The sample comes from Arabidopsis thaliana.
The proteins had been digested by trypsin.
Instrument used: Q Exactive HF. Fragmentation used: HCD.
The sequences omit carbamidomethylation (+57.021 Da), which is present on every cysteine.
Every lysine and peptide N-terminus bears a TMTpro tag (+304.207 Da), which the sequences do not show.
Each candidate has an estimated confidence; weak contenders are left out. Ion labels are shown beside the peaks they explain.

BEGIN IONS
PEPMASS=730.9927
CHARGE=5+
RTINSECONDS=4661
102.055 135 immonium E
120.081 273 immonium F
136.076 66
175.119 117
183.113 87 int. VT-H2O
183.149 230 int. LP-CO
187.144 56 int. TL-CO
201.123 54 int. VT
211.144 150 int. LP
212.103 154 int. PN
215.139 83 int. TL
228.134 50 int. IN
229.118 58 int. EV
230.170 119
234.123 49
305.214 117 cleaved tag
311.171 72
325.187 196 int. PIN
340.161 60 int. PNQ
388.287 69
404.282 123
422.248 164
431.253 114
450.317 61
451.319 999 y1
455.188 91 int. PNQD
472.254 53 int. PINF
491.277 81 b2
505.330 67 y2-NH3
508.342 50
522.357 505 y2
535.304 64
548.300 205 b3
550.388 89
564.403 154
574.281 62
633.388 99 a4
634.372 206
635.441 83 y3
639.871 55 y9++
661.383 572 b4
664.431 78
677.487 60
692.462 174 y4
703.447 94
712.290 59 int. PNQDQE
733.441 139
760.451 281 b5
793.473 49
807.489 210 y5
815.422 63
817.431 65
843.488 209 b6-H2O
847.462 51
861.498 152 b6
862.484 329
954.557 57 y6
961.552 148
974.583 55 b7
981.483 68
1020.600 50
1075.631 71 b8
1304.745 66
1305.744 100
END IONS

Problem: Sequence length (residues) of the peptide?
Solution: Number of residues: 29.

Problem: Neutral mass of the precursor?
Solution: 3649.927 Da, found by subtracting 1.00728 from the m/z and multiplying the difference by 5.

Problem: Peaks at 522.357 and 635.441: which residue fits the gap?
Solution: Difference 113.084, in line with leucine or isoleucine (L/I) (residue mass 113.084).

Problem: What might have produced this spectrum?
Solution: ADGLVTLTPNQDQEASSEVLPINFN(deam)GLAK
Est. probability: 99%

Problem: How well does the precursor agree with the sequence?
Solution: Theoretical m/z = 730.9940, thus error = -1.8 ppm.